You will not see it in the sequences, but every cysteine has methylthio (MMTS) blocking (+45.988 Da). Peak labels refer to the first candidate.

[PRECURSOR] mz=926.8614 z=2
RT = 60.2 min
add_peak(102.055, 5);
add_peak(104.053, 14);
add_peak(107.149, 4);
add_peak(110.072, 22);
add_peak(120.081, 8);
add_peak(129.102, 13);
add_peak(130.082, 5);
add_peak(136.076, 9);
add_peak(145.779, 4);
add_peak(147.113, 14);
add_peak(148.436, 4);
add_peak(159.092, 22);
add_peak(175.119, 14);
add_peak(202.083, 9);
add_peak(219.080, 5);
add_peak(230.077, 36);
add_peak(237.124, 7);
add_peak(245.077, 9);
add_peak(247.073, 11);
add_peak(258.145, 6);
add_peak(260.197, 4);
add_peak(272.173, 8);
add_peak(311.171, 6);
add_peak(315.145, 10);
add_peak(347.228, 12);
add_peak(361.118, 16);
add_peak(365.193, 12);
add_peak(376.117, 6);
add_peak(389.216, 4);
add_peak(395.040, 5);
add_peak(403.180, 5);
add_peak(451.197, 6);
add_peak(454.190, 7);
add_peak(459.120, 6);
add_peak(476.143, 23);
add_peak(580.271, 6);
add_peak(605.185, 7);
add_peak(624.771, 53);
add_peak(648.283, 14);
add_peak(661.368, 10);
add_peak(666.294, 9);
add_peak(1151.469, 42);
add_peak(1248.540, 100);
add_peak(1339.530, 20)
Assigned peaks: 147.113 -> y1 +K, 648.283 -> y6, 1151.469 -> y11, 1248.540 -> y12 +P, 624.771 -> y12++, 230.077 -> b2 +ND, 361.118 -> b3 +M, 476.143 -> b4 +D, 605.185 -> b5 +E, 129.102 -> y1-H2O, 258.145 -> y2-H2O, 459.120 -> b4-NH3, 202.083 -> a2, 219.080 -> DM-CO internal, 245.077 -> DE internal, 247.073 -> DM internal, 376.117 -> MDE internal, 454.190 -> PPSGD internal, 102.055 -> imm E, 104.053 -> imm M, 120.081 -> imm F
Peptide: NDMDEPPSGDFGGEEEK (0.90)
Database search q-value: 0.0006 | Organism: Gallus gallus | Neutral mass: 1851.708 Da | Order taken from the database: N1-D2, P7-F11, G12-E16

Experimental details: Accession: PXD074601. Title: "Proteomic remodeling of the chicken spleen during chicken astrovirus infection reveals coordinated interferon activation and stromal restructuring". The analysed material came from Gallus gallus. The sample: strain: specific-pathogen-free White Leghorn; material: spleen; time: 4 days post-infection. Enzyme: trypsin. Mass spectrometer used: Q Exactive.